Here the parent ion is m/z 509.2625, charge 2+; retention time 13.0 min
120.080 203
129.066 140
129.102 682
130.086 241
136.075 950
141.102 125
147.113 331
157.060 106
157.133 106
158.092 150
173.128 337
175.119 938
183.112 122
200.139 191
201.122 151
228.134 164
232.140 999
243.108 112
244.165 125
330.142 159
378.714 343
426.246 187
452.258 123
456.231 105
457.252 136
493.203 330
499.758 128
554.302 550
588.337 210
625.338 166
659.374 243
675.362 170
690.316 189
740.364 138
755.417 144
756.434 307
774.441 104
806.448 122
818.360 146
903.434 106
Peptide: SSSPALSSGPK
Reliability: near certain
Modifications: none
Error: -3.3 ppm
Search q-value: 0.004
Specificity: one end was not made by the enzyme
Fragment matches: [(129.10, "y1-H2O"), (130.09, "y1-NH3"), (147.11, "y1"), (157.06, "b2-H2O"), (244.17, "y2"), (378.71, "y8++"), (588.34, "y6"), (659.37, "y7"), (756.43, "y8")]

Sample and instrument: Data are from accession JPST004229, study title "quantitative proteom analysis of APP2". Derived from Arabidopsis thaliana. Digestion of the proteins employed trypsin. Instrument: Orbitrap Exploris 480, HCD.